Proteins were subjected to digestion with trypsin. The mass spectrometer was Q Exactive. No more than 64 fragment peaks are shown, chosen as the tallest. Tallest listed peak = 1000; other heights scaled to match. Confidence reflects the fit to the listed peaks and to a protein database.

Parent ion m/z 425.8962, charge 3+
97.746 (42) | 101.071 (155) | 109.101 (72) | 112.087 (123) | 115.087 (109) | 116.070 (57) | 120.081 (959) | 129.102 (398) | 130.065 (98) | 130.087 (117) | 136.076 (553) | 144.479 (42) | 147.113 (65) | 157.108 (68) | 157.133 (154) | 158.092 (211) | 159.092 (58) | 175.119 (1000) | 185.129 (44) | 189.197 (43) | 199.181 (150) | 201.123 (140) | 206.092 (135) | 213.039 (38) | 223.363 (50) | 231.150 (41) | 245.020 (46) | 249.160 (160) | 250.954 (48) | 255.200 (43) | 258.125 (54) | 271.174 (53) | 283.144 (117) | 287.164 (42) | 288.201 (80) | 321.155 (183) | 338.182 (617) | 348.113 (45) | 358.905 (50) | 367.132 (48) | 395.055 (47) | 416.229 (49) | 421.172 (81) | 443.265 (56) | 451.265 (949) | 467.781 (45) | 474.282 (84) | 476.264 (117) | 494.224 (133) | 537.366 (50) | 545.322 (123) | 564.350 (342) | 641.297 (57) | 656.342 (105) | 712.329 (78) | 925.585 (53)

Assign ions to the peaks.
112.087 (imm R-NH3), 120.081 (imm F), 136.076 (imm Y), 157.108 (y1-H2O), 157.133 (int(AI-CO)), 158.092 (y1-NH3), 175.119 (y1), 185.129 (int(AI)), 338.182 (y2), 421.172 (int(SDFA)), 451.265 (y3), 494.224 (b4), 564.350 (y4), 641.297 (b5), 712.329 (b6)

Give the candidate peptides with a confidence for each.
KYSDFAILYR
Confidence: almost certain, 99%

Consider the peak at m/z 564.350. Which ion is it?
m/z 564.350, ion y4, the last 4 residues (ILYR), charge 1+.

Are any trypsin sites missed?
Yes, 1; the enzyme did not cut after K1.